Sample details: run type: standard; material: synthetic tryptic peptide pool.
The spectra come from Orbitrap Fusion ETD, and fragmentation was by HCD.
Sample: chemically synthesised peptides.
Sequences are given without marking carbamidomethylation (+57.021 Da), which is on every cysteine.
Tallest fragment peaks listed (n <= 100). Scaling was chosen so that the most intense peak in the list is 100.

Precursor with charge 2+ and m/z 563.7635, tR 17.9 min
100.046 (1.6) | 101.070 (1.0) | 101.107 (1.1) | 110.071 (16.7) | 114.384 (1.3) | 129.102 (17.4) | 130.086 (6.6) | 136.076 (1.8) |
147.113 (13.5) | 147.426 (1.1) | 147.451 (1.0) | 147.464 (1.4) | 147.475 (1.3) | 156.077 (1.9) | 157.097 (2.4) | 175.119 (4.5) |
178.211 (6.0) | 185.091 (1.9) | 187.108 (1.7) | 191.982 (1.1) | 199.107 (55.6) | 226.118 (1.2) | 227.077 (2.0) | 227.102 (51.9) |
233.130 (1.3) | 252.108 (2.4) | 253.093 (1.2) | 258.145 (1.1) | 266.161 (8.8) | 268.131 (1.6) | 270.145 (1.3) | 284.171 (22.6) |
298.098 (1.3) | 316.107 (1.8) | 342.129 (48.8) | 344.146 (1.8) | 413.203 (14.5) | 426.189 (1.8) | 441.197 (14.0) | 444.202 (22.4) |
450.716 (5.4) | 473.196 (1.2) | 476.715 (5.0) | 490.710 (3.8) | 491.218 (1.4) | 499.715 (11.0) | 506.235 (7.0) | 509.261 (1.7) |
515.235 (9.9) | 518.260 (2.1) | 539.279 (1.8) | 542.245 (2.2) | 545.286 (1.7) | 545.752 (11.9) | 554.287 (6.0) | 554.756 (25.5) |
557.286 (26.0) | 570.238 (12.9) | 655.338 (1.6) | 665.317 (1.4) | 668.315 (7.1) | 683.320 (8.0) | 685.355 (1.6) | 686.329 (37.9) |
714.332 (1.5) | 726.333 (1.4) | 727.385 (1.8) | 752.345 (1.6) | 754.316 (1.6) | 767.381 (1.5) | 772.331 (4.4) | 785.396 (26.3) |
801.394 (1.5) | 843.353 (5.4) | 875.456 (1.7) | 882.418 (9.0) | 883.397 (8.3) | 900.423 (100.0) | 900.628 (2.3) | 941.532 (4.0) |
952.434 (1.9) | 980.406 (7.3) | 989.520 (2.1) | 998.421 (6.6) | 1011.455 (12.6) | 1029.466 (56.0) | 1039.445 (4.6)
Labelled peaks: 147.113: y1, 284.171: y2, 444.202: y3, 557.286: y4, 686.329: y5, 785.396: y6, 900.423: y7, 450.716: y7^2, 1029.466: y8, 515.235: y8^2, 227.102: b2, 342.129: b3, 441.197: b4, 570.238: b5, 683.320: b6, 843.353: b7, 980.406: b8, 490.710: b8^2, 129.102: y1-H2O, 130.086: y1-NH3, 266.161: y2-H2O, 426.189: y3-H2O, 539.279: y4-H2O, 668.315: y5-H2O, 767.381: y6-H2O, 882.418: y7-H2O, 883.397: y7-NH3, 1011.455: y8-H2O, 506.235: y8-H2O^2, 665.317: b6-H2O, 199.107: a2, 413.203: a4, 542.245: a5, 655.338: a6, 554.756: prec-H2O^2, 298.098: int CH, 344.146: int EDV, 101.107: imm K, 110.071: imm H, 491.218: b8^2 M+1
Peptide call: PEDVELCHK
Match confidence: confident
PTMs: only the fixed ones | Calculated monoisotopic mass: 1125.5125 Da | Bonds covered: 8 of 8 | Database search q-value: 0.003 | Specificity: one end was not made by the enzyme | Order not shown by the fragments: none